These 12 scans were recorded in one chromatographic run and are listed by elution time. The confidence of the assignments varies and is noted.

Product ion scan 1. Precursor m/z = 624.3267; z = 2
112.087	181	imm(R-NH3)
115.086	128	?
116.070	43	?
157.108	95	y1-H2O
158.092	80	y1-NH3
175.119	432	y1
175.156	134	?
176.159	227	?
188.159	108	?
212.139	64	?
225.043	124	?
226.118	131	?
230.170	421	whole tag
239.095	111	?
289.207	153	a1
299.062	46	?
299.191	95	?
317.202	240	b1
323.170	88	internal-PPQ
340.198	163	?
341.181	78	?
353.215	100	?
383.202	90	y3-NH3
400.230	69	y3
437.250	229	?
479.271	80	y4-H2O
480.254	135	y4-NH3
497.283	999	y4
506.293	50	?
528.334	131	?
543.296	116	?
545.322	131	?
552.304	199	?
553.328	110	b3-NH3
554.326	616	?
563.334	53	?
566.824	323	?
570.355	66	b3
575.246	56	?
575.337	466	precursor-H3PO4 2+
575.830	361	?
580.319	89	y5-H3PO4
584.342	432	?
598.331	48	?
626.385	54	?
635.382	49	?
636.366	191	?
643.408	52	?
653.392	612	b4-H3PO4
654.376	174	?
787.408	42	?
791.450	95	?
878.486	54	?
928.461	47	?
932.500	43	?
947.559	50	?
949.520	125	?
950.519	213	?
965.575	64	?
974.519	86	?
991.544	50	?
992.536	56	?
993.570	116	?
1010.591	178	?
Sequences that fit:
1. [TMT6plex]-SPRT[Phospho]PPQR [confident]
Modified residues: a TMT 6/10/11-plex tag on the N-terminus and phosphorylation on T4; Order taken from the database: P2-R3, P6-Q7

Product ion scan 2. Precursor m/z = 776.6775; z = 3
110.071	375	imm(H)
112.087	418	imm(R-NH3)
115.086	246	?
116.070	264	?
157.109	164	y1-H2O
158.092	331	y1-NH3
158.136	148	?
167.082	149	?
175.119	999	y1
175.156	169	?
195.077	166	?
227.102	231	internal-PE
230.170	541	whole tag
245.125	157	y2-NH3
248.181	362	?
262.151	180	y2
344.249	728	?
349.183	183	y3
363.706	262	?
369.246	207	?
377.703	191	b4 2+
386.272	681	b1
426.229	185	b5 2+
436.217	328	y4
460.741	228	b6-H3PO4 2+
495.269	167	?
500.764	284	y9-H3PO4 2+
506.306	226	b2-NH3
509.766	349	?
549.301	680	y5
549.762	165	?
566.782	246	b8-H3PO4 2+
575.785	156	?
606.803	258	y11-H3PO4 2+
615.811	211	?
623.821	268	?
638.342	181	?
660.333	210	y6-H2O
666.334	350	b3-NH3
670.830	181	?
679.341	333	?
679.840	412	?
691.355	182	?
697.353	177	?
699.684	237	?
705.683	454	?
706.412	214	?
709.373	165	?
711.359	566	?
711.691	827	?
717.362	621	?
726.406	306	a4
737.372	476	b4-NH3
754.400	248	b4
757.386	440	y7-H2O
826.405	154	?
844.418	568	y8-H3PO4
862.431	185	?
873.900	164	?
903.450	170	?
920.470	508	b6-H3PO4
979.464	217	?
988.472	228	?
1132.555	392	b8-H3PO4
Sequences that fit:
1. [TMT6plex]-RHC[Carbamidomethyl]APS[Phospho]PDRS[Phospho]PELSSSR [leaning]
2. [TMT6plex]-RHC[Carbamidomethyl]APS[Phospho]PDRSPELS[Phospho]SSR [doubtful]
Too few site-determining ions to place the modification firmly.

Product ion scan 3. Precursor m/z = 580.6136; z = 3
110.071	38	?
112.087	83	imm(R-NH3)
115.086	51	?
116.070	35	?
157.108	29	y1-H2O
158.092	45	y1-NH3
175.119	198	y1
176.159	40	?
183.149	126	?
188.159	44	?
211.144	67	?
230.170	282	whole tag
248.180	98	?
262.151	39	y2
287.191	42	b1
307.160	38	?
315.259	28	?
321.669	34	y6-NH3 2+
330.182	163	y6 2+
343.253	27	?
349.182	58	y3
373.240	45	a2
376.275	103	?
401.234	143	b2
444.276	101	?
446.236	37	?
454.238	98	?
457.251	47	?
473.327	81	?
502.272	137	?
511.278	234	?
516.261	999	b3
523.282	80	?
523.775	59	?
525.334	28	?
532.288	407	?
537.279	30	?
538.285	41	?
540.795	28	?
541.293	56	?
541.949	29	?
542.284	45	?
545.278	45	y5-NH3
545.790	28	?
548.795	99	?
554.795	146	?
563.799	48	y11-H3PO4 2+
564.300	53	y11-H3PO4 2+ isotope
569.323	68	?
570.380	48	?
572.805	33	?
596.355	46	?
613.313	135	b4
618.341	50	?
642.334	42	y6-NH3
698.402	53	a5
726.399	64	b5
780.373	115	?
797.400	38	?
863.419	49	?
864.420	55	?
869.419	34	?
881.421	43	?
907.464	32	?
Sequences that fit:
1. [TMT6plex]-GNDPLTSS[Phospho]PGRSSR [tentative]
2. [TMT6plex]-GNDPLTS[Phospho]SPGRSSR [doubtful]
3. [TMT6plex]-GNDPLT[Phospho]SSPGRSSR [doubtful]
Too few site-determining ions to place the modification firmly.

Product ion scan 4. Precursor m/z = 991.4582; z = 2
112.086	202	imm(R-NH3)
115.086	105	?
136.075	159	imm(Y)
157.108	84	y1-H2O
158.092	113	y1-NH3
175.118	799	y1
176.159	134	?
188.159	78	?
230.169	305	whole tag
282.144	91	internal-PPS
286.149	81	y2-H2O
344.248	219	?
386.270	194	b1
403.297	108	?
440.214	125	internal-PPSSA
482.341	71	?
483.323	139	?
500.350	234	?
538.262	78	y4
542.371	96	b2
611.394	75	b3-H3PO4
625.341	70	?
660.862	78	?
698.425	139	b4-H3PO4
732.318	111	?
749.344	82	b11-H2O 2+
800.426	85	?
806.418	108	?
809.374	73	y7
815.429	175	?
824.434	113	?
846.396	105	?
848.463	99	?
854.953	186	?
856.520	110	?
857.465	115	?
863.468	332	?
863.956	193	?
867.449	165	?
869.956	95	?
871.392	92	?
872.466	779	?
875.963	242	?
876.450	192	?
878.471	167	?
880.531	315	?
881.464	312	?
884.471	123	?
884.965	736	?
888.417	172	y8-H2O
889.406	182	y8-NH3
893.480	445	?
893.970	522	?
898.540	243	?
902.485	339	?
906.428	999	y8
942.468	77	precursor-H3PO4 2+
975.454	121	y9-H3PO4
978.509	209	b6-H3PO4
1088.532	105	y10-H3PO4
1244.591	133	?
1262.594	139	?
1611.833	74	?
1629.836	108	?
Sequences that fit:
1. [TMT6plex]-RRS[Phospho]SLS[Phospho]PPSSAYER [tentative]
2. [TMT6plex]-RRSS[Phospho]LS[Phospho]PPSSAYER [tentative]
Too few site-determining ions to place the modification firmly.

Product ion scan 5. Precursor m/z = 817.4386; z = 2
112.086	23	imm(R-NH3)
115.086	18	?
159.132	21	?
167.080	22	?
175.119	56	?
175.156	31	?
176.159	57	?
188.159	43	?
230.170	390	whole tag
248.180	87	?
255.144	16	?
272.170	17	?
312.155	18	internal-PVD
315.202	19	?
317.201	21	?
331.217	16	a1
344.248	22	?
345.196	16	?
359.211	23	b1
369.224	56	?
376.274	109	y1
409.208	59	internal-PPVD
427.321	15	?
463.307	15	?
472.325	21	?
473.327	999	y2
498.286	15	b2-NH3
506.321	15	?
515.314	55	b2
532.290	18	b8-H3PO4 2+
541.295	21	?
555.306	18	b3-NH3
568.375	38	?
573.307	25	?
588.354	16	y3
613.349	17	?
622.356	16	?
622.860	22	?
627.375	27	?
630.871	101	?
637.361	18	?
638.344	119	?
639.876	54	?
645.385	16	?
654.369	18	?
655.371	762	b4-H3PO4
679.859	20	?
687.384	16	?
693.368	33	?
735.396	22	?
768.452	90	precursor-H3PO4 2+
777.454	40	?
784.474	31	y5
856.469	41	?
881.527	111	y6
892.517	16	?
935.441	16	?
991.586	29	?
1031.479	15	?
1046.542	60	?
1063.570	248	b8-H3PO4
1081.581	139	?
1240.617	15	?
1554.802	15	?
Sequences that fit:
1. [TMT6plex]-ERGT[Phospho]PPVDPK[TMT6plex] [confident]
Modified residues: a TMT 6/10/11-plex tag on the N-terminus, phosphorylation on T4 and a TMT 6/10/11-plex tag on K10; Order taken from the database: G3-T4, P6-V7

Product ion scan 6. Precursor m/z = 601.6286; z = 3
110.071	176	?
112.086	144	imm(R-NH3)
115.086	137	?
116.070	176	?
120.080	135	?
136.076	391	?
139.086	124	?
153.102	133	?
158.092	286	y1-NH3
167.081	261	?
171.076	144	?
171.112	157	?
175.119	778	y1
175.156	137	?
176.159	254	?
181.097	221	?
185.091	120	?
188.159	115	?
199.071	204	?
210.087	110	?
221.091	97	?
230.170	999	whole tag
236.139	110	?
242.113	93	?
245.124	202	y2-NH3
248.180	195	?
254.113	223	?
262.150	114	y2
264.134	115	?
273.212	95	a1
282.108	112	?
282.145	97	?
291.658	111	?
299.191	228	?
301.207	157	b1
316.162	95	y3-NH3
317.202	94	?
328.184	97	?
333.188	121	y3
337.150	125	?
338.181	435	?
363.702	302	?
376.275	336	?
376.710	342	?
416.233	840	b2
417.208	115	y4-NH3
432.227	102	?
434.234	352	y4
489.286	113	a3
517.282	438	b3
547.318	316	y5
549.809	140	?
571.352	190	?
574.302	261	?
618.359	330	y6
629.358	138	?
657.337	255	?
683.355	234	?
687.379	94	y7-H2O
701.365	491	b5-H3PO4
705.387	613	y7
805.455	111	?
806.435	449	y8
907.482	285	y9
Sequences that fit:
1. [TMT6plex]-ADTTT[Phospho]PTTSAITASR [leaning]
2. [TMT6plex]-ADTT[Phospho]TPTTSAITASR [doubtful]
Too few site-determining ions to place the modification firmly.

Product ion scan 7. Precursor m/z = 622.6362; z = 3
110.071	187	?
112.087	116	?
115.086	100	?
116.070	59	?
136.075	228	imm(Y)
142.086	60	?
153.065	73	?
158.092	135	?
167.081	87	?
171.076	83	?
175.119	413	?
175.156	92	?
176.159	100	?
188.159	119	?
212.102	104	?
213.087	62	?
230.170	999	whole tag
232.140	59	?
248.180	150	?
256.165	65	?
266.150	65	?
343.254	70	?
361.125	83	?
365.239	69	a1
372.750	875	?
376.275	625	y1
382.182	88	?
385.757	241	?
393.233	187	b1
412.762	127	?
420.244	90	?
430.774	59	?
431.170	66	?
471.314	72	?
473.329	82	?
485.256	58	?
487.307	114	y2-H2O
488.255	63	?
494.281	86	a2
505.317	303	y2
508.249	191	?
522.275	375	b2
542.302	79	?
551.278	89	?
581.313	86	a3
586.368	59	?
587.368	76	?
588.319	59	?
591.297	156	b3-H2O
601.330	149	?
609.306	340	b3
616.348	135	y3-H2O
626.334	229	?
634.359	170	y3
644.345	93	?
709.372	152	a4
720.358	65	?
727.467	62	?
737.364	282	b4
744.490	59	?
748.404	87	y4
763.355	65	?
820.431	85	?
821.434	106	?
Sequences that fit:
1. [TMT6plex]-YESQLS[Phospho]TNEEK[TMT6plex] [leaning]
2. [TMT6plex]-YESQLST[Phospho]NEEK[TMT6plex] [doubtful]
Too few site-determining ions to place the modification firmly.

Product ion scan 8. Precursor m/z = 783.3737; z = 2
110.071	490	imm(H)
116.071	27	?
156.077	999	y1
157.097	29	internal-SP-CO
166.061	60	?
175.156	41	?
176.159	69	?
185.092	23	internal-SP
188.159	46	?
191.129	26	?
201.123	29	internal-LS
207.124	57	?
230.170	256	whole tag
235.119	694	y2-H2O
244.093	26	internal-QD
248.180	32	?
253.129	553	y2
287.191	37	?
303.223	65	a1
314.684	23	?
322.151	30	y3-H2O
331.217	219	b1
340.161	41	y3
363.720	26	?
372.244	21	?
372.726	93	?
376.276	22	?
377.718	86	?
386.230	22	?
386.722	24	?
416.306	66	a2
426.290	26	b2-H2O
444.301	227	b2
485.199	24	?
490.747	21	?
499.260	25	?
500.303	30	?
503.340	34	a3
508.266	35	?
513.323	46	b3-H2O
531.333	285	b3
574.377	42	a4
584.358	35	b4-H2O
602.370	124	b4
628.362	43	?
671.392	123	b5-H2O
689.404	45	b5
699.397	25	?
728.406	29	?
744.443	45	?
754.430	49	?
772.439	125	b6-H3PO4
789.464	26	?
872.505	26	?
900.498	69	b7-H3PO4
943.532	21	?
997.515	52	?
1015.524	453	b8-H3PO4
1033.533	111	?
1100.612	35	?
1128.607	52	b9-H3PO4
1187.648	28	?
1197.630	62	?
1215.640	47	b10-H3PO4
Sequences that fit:
1. [TMT6plex]-TLSAST[Phospho]QDLSPH [fairly confident]
2. [TMT6plex]-TLSAS[Phospho]TQDLSPH [doubtful]
Too few site-determining ions to place the modification firmly.
Modified residues: a TMT 6/10/11-plex tag on the N-terminus and phosphorylation on T6; Order taken from the database: T6-L9

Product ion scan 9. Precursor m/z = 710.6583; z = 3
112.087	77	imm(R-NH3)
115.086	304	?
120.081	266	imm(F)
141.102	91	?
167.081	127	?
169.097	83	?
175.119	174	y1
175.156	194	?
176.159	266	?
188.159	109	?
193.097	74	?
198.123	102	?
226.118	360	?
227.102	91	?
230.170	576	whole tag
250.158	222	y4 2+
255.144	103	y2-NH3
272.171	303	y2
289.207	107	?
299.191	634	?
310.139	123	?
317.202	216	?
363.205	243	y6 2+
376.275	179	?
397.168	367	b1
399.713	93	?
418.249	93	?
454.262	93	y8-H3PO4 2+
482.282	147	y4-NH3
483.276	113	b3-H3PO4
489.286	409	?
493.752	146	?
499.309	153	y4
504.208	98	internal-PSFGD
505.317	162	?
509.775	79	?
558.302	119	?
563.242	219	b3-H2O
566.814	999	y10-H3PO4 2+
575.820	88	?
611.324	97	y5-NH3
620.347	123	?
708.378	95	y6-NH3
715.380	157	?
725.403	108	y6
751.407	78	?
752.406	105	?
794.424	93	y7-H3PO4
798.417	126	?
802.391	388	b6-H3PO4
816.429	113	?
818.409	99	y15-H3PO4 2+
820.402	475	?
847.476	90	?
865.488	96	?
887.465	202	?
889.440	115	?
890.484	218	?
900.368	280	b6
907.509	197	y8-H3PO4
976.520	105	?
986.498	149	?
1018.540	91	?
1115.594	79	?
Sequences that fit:
1. [TMT6plex]-S[Phospho]PSFGDPQLS[Phospho]PEARPR [fairly confident]
2. [TMT6plex]-SPS[Phospho]FGDPQLS[Phospho]PEARPR [doubtful]
Too few site-determining ions to place the modification firmly.
Modified residues: a TMT 6/10/11-plex tag on the N-terminus, phosphorylation on S1 and phosphorylation on S10; Order taken from the database: P2-D6, P7-S10, P11-E12, A13-R14

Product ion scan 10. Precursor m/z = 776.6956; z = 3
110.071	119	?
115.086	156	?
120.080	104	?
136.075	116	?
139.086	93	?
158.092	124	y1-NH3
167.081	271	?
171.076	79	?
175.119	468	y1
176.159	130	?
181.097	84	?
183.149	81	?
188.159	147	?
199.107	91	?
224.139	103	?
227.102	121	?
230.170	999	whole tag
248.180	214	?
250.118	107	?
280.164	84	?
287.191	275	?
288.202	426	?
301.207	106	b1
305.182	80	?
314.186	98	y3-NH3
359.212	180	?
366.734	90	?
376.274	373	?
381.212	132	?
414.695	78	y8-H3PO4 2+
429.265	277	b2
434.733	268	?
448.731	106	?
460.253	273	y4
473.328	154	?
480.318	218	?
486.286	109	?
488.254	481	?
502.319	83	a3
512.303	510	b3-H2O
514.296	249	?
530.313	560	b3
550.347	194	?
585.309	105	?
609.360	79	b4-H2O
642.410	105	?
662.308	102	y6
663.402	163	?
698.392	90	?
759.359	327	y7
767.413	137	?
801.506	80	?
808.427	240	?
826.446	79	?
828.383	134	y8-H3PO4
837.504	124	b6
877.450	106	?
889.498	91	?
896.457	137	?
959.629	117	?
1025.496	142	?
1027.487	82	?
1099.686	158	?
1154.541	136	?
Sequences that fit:
1. [TMT6plex]-AQTPPISS[Phospho]LPTS[Phospho]PSDEVGR [tentative]
2. [TMT6plex]-AQTPPIS[Phospho]SLPTS[Phospho]PSDEVGR [doubtful]
3. [TMT6plex]-AQTPPISSLPT[Phospho]S[Phospho]PSDEVGR [doubtful]
Too few site-determining ions to place the modification firmly.

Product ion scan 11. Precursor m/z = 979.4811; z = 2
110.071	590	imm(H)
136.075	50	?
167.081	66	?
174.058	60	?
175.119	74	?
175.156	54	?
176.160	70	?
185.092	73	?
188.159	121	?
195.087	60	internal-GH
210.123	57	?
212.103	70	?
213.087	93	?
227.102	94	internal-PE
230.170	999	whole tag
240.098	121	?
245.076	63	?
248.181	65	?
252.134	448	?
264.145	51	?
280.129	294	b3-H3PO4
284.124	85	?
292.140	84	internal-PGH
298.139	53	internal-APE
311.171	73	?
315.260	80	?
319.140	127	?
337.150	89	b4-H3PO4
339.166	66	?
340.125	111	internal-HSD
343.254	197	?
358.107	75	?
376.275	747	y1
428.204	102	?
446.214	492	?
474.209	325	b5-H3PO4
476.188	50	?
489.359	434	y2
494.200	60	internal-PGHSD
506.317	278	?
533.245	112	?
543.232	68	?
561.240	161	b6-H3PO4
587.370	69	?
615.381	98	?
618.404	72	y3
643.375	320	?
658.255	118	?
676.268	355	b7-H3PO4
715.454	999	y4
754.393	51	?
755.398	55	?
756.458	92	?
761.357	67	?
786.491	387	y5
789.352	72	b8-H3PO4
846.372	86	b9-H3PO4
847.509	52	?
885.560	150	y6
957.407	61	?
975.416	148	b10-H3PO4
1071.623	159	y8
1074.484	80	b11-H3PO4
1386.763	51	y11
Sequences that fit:
1. [Acetyl]-AS[Phospho]PGHSDLGEVAPEIK[TMT6plex] [confident]
Modified residues: acetylation on the N-terminus, phosphorylation on S2 and a TMT 6/10/11-plex tag on K16; Order taken from the database: A1-H5, S6-L8, G9-E10

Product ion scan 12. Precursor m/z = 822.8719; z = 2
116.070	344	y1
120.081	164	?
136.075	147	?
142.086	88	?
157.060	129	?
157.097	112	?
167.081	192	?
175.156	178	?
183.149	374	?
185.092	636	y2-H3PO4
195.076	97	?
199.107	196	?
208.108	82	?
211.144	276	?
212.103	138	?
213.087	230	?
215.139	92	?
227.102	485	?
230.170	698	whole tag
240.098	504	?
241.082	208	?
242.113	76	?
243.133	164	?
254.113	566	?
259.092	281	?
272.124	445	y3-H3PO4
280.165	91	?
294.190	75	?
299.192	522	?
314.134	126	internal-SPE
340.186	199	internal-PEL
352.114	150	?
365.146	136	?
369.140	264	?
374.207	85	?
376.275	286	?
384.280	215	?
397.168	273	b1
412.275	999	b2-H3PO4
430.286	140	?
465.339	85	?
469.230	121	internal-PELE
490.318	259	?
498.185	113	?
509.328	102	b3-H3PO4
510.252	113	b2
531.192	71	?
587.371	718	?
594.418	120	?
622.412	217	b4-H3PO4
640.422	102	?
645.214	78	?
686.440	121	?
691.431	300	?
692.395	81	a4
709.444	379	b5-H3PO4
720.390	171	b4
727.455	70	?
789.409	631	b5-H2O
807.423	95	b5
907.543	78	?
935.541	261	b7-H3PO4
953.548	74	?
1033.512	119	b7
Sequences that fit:
1. [TMT6plex]-S[Phospho]LPLSPELESS[Phospho]P [fairly confident]
2. [TMT6plex]-S[Phospho]LPLSPELES[Phospho]SP [doubtful]
Too few site-determining ions to place the modification firmly.
Modified residues: a TMT 6/10/11-plex tag on the N-terminus, phosphorylation on S1 and phosphorylation on S11; Order taken from the database: P3-L4, P6-E7, L8-S11

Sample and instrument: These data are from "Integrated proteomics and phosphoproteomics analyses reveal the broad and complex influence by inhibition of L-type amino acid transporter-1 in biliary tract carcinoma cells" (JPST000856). Species sampled: Homo sapiens. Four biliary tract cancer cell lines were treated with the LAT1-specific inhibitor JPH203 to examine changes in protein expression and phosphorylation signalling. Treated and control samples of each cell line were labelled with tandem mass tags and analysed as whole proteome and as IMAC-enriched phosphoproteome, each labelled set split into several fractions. Sample details: strain: KKU-213; material: biliary tract cancer cells; extract: IMAC phosphopeptide enrichment. The protein sample was treated with trypsin for digestion. Spectrometer: Q Exactive.